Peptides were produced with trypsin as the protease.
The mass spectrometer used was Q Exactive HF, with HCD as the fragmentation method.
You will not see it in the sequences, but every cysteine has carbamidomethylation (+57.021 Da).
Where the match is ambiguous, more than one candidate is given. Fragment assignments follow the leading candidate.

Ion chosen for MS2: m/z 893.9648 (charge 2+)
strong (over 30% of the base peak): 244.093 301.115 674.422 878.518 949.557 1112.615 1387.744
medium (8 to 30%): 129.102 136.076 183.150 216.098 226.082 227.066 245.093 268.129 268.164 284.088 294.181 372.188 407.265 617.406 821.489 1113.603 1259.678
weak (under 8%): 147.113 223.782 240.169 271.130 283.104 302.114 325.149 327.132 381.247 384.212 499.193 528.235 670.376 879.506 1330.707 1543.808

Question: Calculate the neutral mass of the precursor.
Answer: The value is 1785.915 Da, the product of (m/z − 1.00728) and 2.

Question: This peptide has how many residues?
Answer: 17 residues.

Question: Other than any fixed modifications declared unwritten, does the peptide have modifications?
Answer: No modifications to list.

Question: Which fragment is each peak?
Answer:
mz,ion
147.113,y1 +K
294.181,y2 +F
407.265,y3 +L
617.406,y5 +PI
674.422,y6 +G
821.489,y7 +F
878.518,y8 +G
949.557,y9 +A
1112.615,y10 +Y
1259.678,y11 +F
1330.707,y12 +A
1387.744,y13 +G
1543.808,y15 +GV
244.093,b2 +NE
301.115,b3 +G
528.235,b6 +VGA
129.102,y1-H2O
226.082,b2-H2O
227.066,b2-NH3
283.104,b3-H2O
284.088,b3-NH3
216.098,a2
268.164,internal-GPI
381.247,internal-GPIL
136.076,imm Y

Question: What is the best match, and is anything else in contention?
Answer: NEGVGAFYAGFGPILFK - 99%

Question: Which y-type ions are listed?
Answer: y1, y2, y3, y5, y6, y7, y8, y9, y10, y11, y12, y13 and y15.

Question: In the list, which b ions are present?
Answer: b2, b3 and b6.

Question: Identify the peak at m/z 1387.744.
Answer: That peak, m/z 1387.744, is y13: the last 13 residues (GAFYAGFGPILFK), charge 1+.